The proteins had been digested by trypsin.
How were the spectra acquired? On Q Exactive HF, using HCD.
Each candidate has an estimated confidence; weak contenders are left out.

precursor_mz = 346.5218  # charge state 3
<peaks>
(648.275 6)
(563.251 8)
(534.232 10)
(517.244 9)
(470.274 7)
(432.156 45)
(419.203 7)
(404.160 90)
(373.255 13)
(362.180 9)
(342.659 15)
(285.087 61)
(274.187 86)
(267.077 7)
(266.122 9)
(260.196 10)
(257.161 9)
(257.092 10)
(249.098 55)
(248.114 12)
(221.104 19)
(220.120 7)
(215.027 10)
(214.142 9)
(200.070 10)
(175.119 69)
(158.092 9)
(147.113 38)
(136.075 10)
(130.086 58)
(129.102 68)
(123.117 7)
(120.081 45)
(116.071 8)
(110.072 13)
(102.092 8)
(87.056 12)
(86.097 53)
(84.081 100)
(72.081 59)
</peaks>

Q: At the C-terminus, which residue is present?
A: Arginine (R)

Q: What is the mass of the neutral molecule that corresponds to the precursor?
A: From (m/z − 1.00728) × 3 we get 1036.544 Da.

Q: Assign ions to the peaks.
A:
175.119  y1 +R
274.187  y2 +V
373.255  y3 +V
266.122  b2 +QH
158.092  y1-NH3
257.161  y2-NH3
470.274  y4-NH3
248.114  b2-H2O
249.098  b2-NH3
362.180  b3-NH3
419.203  b4-NH3
534.232  b5-NH3
648.275  b6-NH3
72.081  immonium V
86.097  immonium L/I
87.056  immonium N
110.072  immonium H

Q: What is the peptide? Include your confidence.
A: {"QHLGDNVVR": "99%"}